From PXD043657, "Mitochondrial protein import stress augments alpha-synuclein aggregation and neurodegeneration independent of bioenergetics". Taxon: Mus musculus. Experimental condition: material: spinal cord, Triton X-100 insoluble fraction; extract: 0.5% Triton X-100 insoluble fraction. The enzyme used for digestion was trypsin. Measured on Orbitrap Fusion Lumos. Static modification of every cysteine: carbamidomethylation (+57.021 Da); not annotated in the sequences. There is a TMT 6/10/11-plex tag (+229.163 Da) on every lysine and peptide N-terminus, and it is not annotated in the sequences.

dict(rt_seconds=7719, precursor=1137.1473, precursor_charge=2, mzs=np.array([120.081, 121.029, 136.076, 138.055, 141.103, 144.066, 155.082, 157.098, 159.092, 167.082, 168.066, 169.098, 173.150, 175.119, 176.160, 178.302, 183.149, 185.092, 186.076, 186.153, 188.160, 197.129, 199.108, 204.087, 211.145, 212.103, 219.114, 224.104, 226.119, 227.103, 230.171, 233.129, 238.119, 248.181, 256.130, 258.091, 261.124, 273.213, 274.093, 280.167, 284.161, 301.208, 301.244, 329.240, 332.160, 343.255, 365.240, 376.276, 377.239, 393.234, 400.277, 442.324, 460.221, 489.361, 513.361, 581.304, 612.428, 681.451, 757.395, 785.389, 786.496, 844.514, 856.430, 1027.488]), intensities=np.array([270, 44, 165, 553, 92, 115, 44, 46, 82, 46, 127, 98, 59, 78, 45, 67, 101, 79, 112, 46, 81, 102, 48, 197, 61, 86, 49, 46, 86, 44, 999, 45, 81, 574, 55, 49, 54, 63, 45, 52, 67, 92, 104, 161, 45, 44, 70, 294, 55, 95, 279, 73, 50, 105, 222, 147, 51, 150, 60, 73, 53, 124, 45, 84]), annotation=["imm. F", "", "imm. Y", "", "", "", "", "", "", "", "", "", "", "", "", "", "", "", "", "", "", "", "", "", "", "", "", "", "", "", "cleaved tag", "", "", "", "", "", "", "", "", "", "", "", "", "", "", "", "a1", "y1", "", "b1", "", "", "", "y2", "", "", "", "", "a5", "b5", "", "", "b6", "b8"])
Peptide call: YMGGFAGNITFPSVILK
Estimated confidence: 0.90
Modifications: only the fixed ones
Calculated mass: 2272.2695 Da
Explained intensity: 30%
Backbone bonds with an ion: 6 of 16
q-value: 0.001